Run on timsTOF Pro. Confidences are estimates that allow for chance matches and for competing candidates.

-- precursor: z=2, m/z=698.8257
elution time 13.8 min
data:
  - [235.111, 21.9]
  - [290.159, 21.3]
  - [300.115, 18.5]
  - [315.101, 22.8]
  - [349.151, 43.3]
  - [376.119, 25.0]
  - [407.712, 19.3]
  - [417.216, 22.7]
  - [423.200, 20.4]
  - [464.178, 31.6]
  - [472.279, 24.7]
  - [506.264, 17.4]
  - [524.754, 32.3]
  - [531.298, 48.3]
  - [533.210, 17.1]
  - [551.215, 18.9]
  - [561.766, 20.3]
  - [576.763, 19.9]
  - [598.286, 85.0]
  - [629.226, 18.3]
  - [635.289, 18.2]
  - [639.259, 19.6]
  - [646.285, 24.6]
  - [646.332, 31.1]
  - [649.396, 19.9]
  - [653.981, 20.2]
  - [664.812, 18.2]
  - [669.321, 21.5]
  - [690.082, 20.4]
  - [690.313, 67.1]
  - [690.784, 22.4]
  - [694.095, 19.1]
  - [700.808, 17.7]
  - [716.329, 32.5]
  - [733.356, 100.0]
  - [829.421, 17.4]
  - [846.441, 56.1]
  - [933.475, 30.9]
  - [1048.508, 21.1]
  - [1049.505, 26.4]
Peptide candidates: {"SNFDSLSDRNNK": "very strong"}
PTMs: none | Chemical formula: C56H89N19O23 | Calculated monoisotopic mass: 1395.6379 Da | Explained intensity: 59% | Cleavages seen: 7 of 11 | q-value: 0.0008 | From protein: Seed biotin-containing protein SBP65 (LOC101504303, A0A1S2XET4) | Protein positions: 82-93 | Protein's organism: Cicer arietinum | Neutral mass: 1395.637 Da | Stretches of unproven order: S1-N2, R9-K12
Peak annotations: 531.30 y4+, 646.33 y5+, 733.36 y6+, 846.44 y7+, 933.48 y8+, 1048.51 y9+, 524.75 y9++, 598.29 y10++, 349.15 b3+, 464.18 b4+, 551.22 b5+, 716.33 y6-NH3+, 829.42 y7-NH3+, 533.21 b5-H2O+, 646.29 b6-H2O+, 690.31 precursor-NH3++, 1049.51 y9+ M+1